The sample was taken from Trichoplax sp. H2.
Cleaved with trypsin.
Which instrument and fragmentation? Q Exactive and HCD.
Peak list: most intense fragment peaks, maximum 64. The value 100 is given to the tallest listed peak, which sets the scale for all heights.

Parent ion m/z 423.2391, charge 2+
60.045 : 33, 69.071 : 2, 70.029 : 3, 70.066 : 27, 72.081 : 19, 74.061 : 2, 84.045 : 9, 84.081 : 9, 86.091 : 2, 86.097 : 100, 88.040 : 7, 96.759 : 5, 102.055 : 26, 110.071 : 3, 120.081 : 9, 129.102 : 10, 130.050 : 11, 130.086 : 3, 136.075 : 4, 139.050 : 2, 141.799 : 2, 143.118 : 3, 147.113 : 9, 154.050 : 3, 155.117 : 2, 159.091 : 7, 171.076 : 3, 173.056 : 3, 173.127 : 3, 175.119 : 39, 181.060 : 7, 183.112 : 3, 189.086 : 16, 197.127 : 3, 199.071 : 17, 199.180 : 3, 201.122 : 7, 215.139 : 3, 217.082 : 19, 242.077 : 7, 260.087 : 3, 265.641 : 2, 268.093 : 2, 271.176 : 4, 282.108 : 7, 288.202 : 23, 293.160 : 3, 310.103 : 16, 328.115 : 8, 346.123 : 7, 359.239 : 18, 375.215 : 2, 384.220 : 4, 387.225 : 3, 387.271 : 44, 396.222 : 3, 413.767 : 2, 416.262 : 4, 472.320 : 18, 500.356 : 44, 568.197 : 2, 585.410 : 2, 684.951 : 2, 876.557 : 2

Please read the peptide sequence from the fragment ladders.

The 2+ precursor ion, m/z 423.2391, has neutral mass 844.464 Da.

The y series goes from the C-terminus, and its starting value is water plus a proton (19.018):
y1 175.119: +156.101 = R
y2 288.202: +113.083 = L/I
y3 387.271: +99.069 = V
y4 500.356: +113.085 = L/I
From the last y ion to the whole peptide (MH+): 345.11 = unidentified residues

b ions, from the N-terminus, starting at a proton (1.007):
b1 130.050: +129.043 = tentatively E
b2 217.082: +87.032 = S
b3 346.123: +129.041 = E

Result: [129.043]SELVLR, incomplete where a mass is shown. L stands for leucine or isoleucine, which have the same mass.

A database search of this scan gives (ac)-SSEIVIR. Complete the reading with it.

Gap 129.043 -> (ac)-S (129.043)
Calculated mass 844.465 Da; observed 844.464 Da.

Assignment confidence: 99%
Fragment matches: 175.119 (y1), 288.202 (y2), 387.271 (y3), 500.356 (y4), 130.050 (b1), 217.082 (b2), 346.123 (b3), 271.176 (y2-NH3), 199.071 (b2-H2O), 328.115 (b3-H2O), 102.055 (a1), 189.086 (a2), 60.045 (imm S), 72.081 (imm V), 84.045 (imm E-H2O), 86.097 (imm L/I)